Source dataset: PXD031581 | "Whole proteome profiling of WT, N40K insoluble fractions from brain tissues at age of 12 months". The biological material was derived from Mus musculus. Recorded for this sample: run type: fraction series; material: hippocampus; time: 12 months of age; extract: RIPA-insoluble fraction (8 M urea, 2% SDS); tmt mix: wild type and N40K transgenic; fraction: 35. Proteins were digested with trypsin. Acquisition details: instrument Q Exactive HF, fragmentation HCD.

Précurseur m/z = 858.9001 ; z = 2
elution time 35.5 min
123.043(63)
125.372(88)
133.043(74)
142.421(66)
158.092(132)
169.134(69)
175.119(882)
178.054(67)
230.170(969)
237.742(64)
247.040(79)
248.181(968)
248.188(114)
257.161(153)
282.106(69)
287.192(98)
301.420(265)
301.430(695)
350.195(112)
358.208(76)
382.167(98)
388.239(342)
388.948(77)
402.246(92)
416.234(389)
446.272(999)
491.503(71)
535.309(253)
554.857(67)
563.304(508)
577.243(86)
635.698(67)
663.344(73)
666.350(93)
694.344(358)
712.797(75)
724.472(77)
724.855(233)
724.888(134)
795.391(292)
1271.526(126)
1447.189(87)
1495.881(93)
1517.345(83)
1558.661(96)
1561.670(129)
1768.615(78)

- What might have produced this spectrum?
  [+229.1629]-GEFMTC[+57.0215]SNDATVR
How sure: almost certain, 99%

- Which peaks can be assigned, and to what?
  y1 = 175.119, y4 = 446.272, b1 = 287.192, b2 = 416.234, b3 = 563.304, b4 = 694.344, b5 = 795.391, b9 = 1271.526, y1-NH3 = 158.092, y2-NH3 = 257.161, y3-NH3 = 358.208, a2 = 388.239, a3 = 535.309, a4 = 666.350, immonium C(cam) = 133.043, intact tag = 230.170